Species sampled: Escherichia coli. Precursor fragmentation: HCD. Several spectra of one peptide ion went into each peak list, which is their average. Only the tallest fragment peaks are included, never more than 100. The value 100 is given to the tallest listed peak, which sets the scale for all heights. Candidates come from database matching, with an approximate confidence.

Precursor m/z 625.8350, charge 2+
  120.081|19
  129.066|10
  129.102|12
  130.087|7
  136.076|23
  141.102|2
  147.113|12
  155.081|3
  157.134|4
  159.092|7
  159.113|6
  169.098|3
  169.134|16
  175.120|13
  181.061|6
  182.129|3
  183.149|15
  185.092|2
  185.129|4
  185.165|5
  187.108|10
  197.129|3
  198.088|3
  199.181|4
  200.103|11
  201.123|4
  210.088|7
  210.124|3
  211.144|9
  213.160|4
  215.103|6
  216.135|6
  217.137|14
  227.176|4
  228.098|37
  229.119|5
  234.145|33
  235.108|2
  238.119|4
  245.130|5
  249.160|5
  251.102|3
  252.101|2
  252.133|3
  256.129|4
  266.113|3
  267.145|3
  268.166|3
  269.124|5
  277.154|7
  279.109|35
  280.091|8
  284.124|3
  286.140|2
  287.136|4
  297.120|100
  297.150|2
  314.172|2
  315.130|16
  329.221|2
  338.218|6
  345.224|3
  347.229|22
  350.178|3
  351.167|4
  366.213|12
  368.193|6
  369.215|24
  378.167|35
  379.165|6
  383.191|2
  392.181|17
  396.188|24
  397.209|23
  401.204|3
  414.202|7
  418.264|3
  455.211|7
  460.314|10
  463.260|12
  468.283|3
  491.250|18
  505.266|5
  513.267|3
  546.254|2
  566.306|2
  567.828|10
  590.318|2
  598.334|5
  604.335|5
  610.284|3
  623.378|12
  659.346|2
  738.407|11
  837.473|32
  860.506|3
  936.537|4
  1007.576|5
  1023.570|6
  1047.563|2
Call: [+27.9949]-AQSVVDYLISK (firm)
Modified residues: formylation on the N-terminus; Monoisotopic mass: 1249.6554 Da; Bond coverage: 9 of 10; Protein: Outer membrane protein A (ompA, P0A910); Location: 278-288; Protein's organism: Escherichia coli
Marked peaks: 297.120 [b3-H2O], 228.098 [b2], 378.167 [int. VDY], 234.145 [y2], 837.473 [y7], 396.188 [b4-H2O], 136.076 [imm Y], 347.229 [y3], 491.250 [int. VDYL], 392.181 [int. DYL], 315.130 [b3], 147.113 [y1], 623.378 [y5], 129.102 [y1-H2O], 738.407 [y6], 200.103 [a2], 187.108 [int. SV], 460.314 [y4], 210.088 [b2-H2O], 130.087 [y1-NH3], 414.202 [b4], 277.154 [int. YL], 379.165 [int. VDY isotope], 216.135 [y2-H2O], 215.103 [int. VD], 1023.570 [y9], 159.113 [int. SV-CO], 505.266 [int. DYLI], 249.160 [int. YL-CO], 287.136 [a3], 201.123 [int. IS], 936.537 [y8], 199.181 [int. LI-CO], 227.176 [int. LI], 401.204 [int. SVVD], 513.267 [b5], 610.284 [b6-H2O], 169.098 [int. SV-H2O], 329.221 [y3-H2O], 314.172 [int. VVD]